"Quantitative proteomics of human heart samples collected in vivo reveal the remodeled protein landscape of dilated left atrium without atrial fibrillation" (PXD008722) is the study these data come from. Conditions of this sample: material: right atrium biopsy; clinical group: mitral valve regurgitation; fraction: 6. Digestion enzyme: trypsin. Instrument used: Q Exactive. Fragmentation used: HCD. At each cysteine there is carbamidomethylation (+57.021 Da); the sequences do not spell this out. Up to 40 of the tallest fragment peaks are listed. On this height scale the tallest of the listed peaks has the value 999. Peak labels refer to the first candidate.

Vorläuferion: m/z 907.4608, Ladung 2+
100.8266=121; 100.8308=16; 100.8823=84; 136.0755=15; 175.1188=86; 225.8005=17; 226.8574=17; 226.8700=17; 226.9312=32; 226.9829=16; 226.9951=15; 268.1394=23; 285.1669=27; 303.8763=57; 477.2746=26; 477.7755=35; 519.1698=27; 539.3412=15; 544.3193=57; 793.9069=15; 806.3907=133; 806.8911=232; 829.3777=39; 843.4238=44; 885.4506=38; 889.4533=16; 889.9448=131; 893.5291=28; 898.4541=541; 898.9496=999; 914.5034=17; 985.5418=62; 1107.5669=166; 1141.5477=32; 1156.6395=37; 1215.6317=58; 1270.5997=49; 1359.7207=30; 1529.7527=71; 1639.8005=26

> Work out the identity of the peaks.
y1+ +R 175.1188; y4+ +QLQ 544.3193; y7+ +LQE 914.5034; y8+ +A 985.5418; y10+ +TE 1215.6317; y13+ +GQE 1529.7527; y14++ +R 843.4238; b2+ +QR 285.1669; b7+ 829.3777; b10+ +ALQ 1141.5477; b11+ +E 1270.5997; b14+ +QLQ 1639.8005; b2-NH3+ 268.1394; precursor-H2O++ 898.4541; precursor-NH3++ 898.9496

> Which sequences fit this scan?
QRGQETEALQEQLQR
Probability: 99%